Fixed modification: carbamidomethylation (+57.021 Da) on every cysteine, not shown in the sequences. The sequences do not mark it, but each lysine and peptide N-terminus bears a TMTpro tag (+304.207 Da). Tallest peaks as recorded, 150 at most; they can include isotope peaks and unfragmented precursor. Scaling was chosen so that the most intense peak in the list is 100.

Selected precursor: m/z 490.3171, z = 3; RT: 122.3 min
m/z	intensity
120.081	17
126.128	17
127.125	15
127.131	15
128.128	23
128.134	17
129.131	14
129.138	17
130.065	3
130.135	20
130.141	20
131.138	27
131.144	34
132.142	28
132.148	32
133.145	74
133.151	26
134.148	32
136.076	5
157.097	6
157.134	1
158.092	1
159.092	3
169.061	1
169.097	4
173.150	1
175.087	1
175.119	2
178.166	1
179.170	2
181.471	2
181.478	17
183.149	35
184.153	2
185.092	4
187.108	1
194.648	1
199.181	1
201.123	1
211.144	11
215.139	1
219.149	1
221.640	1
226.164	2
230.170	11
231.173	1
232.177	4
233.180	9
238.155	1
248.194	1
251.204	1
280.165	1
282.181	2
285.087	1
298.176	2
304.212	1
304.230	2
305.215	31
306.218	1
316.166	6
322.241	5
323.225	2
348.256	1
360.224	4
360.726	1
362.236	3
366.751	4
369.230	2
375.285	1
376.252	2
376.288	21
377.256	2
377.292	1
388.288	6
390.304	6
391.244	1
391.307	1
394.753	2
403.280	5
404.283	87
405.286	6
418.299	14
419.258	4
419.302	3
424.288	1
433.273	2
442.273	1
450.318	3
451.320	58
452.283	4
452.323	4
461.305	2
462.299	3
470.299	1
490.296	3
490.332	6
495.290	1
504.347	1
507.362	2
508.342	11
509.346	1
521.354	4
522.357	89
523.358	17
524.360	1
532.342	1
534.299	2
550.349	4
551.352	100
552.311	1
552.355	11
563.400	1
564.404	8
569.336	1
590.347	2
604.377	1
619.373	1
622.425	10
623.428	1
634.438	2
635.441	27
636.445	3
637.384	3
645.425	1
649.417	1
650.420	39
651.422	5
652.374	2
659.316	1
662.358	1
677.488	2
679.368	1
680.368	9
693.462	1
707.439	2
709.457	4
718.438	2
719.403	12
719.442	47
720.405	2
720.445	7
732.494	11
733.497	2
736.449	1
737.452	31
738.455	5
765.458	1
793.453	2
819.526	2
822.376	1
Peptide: VFVSPLAK (confidence 0.99)
Modifications: only the fixed ones | Monoisotopic mass: 1467.9310 Da | Explained intensity: 81% | Neutral mass: 1467.929 Da | Residues the ladder does not order: none
Matched peaks: 120.081 imm. F, 126.128 reporter ion, 127.125 reporter ion, 127.131 reporter ion, 128.128 reporter ion, 128.134 reporter ion, 129.131 reporter ion, 129.138 reporter ion, 130.135 reporter ion, 130.141 reporter ion, 131.138 reporter ion, 131.144 reporter ion, 132.142 reporter ion, 132.148 reporter ion, 133.145 reporter ion, 133.151 reporter ion, 134.148 reporter ion, 157.097 internal SP-CO, 169.097 internal VS-H2O, 183.149 internal PL-CO, 184.153 internal PL-CO iso1, 185.092 internal SP, 187.108 internal VS, 211.144 internal PL, 226.164 y1++, 280.165 internal SPL-H2O, 282.181 internal PLA, 298.176 internal SPL, 305.215 whole tag, 306.218 whole tag iso1, 366.751 y4++, 376.288 a1, 377.292 a1 iso1, 404.283 b1, 405.286 b1 iso1, 451.320 y1, 452.323 y1 iso1, 504.347 y2-H2O, 522.357 y2, 523.358 y2 iso1, 524.360 y2 iso2, 551.352 b2, 552.355 b2 iso1, 622.425 a3, 623.428 a3 iso1, 635.441 y3, 636.445 y3 iso1, 650.420 b3, 651.422 b3 iso1, 709.457 a4, 719.442 b4-H2O, 720.445 b4-H2O iso1, 732.494 y4, 733.497 y4 iso1, 737.452 b4, 738.455 b4 iso1, 819.526 y5

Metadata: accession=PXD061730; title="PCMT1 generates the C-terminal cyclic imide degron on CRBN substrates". Species in the dataset: Homo sapiens and Mus musculus. The peptides come from proteins digested with trypsin. Instrument: Orbitrap Eclipse (fragmentation by HCD).